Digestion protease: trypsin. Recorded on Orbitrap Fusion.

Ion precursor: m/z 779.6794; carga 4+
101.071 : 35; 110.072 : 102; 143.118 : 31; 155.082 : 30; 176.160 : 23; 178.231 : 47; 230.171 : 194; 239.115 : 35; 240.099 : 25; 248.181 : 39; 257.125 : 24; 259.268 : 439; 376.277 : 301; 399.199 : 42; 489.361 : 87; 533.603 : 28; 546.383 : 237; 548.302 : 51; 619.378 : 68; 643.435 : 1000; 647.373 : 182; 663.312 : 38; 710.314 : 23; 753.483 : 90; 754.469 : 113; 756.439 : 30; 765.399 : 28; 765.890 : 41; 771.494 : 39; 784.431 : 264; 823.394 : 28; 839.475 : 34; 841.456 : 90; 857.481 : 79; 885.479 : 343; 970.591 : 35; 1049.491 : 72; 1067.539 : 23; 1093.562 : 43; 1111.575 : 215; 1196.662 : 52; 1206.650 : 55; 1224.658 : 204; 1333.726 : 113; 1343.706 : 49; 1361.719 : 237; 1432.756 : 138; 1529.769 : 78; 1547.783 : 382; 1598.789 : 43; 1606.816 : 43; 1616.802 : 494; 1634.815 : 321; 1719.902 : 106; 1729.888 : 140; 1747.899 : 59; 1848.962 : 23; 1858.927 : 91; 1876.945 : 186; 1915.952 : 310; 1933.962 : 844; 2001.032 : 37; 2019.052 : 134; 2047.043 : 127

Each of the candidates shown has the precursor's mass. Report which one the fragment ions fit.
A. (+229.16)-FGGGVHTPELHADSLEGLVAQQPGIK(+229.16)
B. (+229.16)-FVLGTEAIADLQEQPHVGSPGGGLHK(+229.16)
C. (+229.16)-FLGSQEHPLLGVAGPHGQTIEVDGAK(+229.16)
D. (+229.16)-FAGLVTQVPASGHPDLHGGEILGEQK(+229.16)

A, which is (+229.16)-FGGGVHTPELHADSLEGLVAQQPGIK(+229.16).

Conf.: very high, 99%
Interpreted peaks: 101.071 = immonium Q; 110.072 = immonium H; 155.082 = int PG; 230.171 = tag ion; 239.115 = int HT; 257.125 = int QQ; 376.277 = y1; 489.361 = y2; 546.383 = y3; 548.302 = b4; 619.378 = a5; 643.435 = y4; 647.373 = b5; 663.312 = int PELHAD; 754.469 = y5-NH3; 756.439 = a6; 771.494 = y5; 784.431 = b6; 857.481 = a7; 885.479 = b7; 970.591 = y7; 1093.562 = b9-H2O; 1111.575 = b9; 1196.662 = a10; 1206.650 = b10-H2O; 1224.658 = b10; 1333.726 = a11; 1343.706 = b11-H2O; 1361.719 = b11; 1432.756 = b12; 1529.769 = b13-H2O; 1547.783 = b13; 1606.816 = a14; 1616.802 = b14-H2O; 1634.815 = b14; 1719.902 = a15; 1729.888 = b15-H2O; 1747.899 = b15; 1858.927 = b16-H2O; 1876.945 = b16; 1915.952 = b17-H2O; 1933.962 = b17; 2019.052 = a18; 2047.043 = b18